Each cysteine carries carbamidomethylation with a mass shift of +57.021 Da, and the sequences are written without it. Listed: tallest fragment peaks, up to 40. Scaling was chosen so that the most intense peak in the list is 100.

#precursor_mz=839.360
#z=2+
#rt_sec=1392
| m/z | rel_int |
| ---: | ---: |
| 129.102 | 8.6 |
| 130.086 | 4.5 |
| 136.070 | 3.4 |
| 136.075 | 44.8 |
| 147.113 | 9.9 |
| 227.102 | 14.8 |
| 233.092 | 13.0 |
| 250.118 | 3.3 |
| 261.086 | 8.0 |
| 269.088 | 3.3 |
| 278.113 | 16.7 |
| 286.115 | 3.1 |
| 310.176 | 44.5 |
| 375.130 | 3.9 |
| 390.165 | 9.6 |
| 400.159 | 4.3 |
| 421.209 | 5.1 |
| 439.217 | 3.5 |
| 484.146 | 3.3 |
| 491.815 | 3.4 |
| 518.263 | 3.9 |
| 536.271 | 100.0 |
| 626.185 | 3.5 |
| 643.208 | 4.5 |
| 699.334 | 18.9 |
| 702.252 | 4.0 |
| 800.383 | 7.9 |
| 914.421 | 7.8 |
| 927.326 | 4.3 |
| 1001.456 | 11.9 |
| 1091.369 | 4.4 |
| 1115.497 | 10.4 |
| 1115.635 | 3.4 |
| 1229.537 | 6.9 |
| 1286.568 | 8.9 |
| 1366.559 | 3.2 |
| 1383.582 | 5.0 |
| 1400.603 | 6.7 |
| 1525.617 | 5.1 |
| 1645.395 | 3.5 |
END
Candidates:
1. YNNGNNSNTYPEYK, very high
Chemical formula: C72H100N20O27
Species: Prevotella intermedia
Residues whose order the peaks leave open: Y1-N2
Interpreted peaks:
* 147.11 = y1
* 310.18 = y2
* 439.22 = y3
* 536.27 = y4
* 699.33 = y5
* 800.38 = y6
* 914.42 = y7
* 1001.46 = y8
* 1115.50 = y9
* 1229.54 = y10
* 1286.57 = y11
* 1400.60 = y12
* 278.11 = b2
* 129.10 = y1-18
* 130.09 = y1-17
* 421.21 = y3-18
* 518.26 = y4-18
* 1383.58 = y12-17
* 261.09 = b2-17
* 375.13 = b3-17
* 250.12 = a2
* 227.10 = internal-PE
* 286.12 = internal-NNG
* 390.17 = internal-YPE
* 400.16 = internal-NNGN
* 136.08 = imm Y

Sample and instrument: The sample was prepared from Prevotella intermedia ATCC 25611 = DSM 20706. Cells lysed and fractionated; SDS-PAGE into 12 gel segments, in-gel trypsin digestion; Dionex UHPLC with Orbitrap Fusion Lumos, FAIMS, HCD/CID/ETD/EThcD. Experimental condition: strain: ATCC 25611. Cleaved with trypsin. Which instrument? Orbitrap Fusion Lumos.